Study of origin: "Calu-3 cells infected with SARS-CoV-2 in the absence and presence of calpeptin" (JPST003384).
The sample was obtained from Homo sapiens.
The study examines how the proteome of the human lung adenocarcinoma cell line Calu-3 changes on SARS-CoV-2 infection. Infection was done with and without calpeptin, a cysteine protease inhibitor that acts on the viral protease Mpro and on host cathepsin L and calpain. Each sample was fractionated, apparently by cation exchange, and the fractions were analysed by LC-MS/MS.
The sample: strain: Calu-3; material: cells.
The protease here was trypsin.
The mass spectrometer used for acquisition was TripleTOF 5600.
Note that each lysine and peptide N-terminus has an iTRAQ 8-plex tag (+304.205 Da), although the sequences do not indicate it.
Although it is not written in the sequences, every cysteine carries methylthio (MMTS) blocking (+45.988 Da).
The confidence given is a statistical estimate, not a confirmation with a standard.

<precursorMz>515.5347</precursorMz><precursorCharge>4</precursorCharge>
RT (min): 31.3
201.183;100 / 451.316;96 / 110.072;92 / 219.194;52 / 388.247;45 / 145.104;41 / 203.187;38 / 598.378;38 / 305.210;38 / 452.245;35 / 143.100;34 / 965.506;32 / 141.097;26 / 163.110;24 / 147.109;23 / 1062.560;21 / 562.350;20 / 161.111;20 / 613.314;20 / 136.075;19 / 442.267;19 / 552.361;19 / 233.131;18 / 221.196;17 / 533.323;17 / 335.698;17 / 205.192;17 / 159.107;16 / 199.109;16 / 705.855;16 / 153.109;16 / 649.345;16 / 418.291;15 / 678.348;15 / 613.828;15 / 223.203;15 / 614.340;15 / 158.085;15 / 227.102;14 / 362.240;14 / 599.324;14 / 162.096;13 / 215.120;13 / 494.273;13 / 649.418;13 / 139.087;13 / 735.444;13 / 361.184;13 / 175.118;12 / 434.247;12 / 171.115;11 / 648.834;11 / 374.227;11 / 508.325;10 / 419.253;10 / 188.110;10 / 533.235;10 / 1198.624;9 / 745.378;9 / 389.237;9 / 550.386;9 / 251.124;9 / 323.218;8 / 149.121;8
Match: GGNRFEPYANPTK
ID confidence: 0.99
Not ruled out: none found
Mods: only the fixed ones
Chemical formula: C78[13C]14H143N25[15N]2O26
Theoretical neutral mass: 2058.1108 Da
Mass error: -0.5 ppm
Matched intensity: 22%
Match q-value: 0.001
Source protein: Heterogeneous nuclear ribonucleoprotein M (HNRNPM, P52272)
Protein's organism: Homo sapiens
Stretches of unproven order: G1-G2, N3-E6
Peak identities: y1 = 451.316 | tag ion = 305.210 | b6 = 965.506 | b7 = 1062.560 | b8++ = 613.314 | immonium Y = 136.075 | y2 = 552.361 | b10++ = 705.855 | y3 = 649.418 | b9++ = 648.834 | b2 = 419.253 | b11-H2O++ = 745.378